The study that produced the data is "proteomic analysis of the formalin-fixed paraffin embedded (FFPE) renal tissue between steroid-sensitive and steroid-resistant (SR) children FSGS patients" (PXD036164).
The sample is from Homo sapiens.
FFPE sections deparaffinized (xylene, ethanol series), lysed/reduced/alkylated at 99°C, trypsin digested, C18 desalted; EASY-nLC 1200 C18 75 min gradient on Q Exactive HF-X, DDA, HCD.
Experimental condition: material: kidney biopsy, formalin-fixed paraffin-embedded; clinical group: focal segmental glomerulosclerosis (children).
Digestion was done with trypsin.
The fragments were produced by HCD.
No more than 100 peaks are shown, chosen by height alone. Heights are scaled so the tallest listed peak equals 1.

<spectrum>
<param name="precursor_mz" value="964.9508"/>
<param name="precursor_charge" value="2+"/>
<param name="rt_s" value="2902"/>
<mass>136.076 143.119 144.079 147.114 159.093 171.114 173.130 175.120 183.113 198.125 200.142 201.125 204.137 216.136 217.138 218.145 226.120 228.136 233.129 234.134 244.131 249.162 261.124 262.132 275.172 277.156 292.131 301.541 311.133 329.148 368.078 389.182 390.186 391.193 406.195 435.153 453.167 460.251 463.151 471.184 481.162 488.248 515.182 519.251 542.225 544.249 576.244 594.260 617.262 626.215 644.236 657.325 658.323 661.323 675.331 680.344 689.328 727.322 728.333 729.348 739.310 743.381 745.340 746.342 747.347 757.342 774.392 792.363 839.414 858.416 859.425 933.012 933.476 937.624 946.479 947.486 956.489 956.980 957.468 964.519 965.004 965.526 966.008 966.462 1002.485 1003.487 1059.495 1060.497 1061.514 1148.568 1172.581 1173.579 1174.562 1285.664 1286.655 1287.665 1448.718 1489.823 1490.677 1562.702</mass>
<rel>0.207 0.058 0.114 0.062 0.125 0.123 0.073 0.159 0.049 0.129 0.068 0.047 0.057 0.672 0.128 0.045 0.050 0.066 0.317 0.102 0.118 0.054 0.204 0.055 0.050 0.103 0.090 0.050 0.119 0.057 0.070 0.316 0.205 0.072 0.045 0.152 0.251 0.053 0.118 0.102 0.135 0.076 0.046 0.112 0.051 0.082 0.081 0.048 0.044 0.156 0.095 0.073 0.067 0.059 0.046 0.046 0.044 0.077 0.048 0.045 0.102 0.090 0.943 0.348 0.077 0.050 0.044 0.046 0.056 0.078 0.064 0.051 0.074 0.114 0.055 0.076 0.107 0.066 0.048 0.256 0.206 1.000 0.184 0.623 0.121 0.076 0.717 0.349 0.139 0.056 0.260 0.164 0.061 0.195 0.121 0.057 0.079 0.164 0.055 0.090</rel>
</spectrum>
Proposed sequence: EC[Trioxidation]SIYLIGGSIPEEDAGK
Reliability: probable
Modifications: trioxidation on C2 | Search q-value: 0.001 | Source protein: Omega-amidase NIT2 (NIT2, Q9NQR4)
Fragment matches: 745.340 = y7, 1059.495 = y11, 1060.497 = y11 iso1, 746.342 = y7 iso1, 1172.581 = y12, 453.167 = a4, 136.076 = imm. Y, 1285.664 = y13, 1173.579 = y12 iso1, 626.215 = b5-H2O, 481.162 = b4, 1002.485 = y10, 463.151 = b4-H2O, 519.251 = y5, 739.310 = b6-H2O, 644.236 = b5, 1448.718 = y14, 858.416 = y8, 727.322 = y7-H2O, 747.347 = y7 iso2, 1003.487 = y10 iso1, 368.078 = b3, 228.136 = internal-IGG, 859.425 = y8 iso1, 147.114 = y1, 204.137 = y2, 275.172 = y3, 515.182 = internal-C[Trioxidation]SIY